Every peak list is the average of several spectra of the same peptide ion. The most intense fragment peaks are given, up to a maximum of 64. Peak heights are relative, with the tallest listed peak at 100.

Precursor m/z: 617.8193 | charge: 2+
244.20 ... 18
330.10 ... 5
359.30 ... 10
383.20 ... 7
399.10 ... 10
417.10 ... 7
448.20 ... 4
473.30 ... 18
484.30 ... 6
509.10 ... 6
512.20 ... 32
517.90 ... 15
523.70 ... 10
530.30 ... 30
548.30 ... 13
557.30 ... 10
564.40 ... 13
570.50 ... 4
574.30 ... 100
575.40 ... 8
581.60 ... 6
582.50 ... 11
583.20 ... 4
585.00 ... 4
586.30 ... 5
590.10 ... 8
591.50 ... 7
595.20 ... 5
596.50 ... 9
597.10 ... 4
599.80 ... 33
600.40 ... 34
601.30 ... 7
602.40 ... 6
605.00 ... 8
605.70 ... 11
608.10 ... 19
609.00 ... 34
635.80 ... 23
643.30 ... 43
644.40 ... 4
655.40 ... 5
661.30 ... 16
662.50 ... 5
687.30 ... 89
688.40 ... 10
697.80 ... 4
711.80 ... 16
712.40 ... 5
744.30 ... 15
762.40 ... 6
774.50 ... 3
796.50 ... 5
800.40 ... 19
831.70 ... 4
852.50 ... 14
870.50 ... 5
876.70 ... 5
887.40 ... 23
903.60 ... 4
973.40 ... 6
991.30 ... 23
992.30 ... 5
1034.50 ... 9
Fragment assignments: {"244.20": "y2", "359.30": "y3", "473.30": "y4", "574.30": "y5", "687.30": "y6", "800.40": "y7", "887.40": "y8", "1034.50": "y9", "517.90": "y9^2+", "548.30": "b5", "661.30": "b6", "762.40": "b7", "991.30": "b9", "557.30": "y5-17", "870.50": "y8-17", "330.10": "b3-18", "417.10": "b4-18", "530.30": "b5-18", "643.30": "b6-18", "744.30": "b7-18", "973.40": "b9-18", "609.00": "p-18^2+", "575.40": "y5 iso1", "644.40": "b6-18 iso1", "688.40": "y6 iso1", "992.30": "b9 iso1"}
Leading candidate: EAFSLITNDPK
Conf.: 0.99
Alternative assignments: none
Modified residues: none; Calculated mass: 1233.6241 Da; Matched intensity: 60%; Bond coverage: 8 of 10; From protein: Succinate--CoA ligase [ADP-forming] subunit beta, mitochondrial (SPCC1620.08, O94415); Protein's organism: Schizosaccharomyces pombe

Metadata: Material from Schizosaccharomyces pombe was analysed. For these spectra the fragmentation method was CID. Fragment tolerance: 0.5 m/z.